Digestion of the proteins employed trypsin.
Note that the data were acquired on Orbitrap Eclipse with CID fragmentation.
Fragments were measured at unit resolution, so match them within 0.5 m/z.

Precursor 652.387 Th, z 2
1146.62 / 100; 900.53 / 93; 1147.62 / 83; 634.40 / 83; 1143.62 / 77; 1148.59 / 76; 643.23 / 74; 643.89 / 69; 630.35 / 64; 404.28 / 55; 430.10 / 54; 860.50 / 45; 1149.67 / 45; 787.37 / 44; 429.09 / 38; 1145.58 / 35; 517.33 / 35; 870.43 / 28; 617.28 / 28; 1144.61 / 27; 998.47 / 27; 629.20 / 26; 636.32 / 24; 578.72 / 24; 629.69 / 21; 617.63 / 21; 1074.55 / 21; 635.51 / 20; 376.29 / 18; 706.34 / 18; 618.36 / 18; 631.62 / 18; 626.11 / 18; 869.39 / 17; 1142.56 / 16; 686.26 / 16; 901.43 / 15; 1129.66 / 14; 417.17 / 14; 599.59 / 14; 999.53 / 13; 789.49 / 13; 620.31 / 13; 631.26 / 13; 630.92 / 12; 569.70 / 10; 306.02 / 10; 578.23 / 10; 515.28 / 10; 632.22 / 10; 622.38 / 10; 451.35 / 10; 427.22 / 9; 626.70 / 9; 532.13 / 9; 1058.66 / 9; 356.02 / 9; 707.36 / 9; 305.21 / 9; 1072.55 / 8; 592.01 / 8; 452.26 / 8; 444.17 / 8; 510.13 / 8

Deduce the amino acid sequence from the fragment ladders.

A precursor at m/z 652.387 with charge 2+ means a neutral mass of 1302.759 Da.

y ions, from the C-terminus, starting at water plus a proton (19.018):
y(n) 444.17: +425.15 = residues not identified by this step
y(n) 515.28: +71.11 = A
y(n) 629.20: +113.92 = N
y(n) 686.26: +57.06 = G
y(n) 787.37: +101.11 = T
y(n) 900.53: +113.16 = L/I
Taking the last y ion from MH+ leaves 403.24 = V with the terminal +304.21

b series (read from the N-terminus; start 1.007, a proton):
b1 404.28: +403.27 = V with the terminal +304.21
b2 517.33: +113.05 = L/I
b3 618.36: +101.03 = T
b5 789.49: +171.13 = perhaps G + N (order unknown)
b6 860.50: +71.01 = A
b8 1058.66: +198.16 = perhaps P + T, or V + V (order unknown)
b9 1129.66: +71.00 = A
Mass difference, last b ion to MH+ minus H2O: 156.10 = R

The steps fix (tmtpro)-VLTGNA[198.16 Da]AR, where a mass stands for residues that they leave open. Each L may be isoleucine.

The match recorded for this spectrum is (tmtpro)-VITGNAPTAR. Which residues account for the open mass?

PT weighs 198.100, for the gap of 198.16.
The whole peptide comes to 1302.758 Da, against 1302.759 measured.

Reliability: near certain
Peak assignments: {"444.17": "y4", "515.28": "y5", "629.20": "y6", "686.26": "y7", "787.37": "y8", "900.53": "y9", "404.28": "b1", "517.33": "b2", "618.36": "b3", "789.49": "b5", "860.50": "b6", "1058.66": "b8", "1129.66": "b9", "427.22": "y4-NH3", "376.29": "a1", "643.23": "precursor-H2O++", "901.43": "y9 M+1"}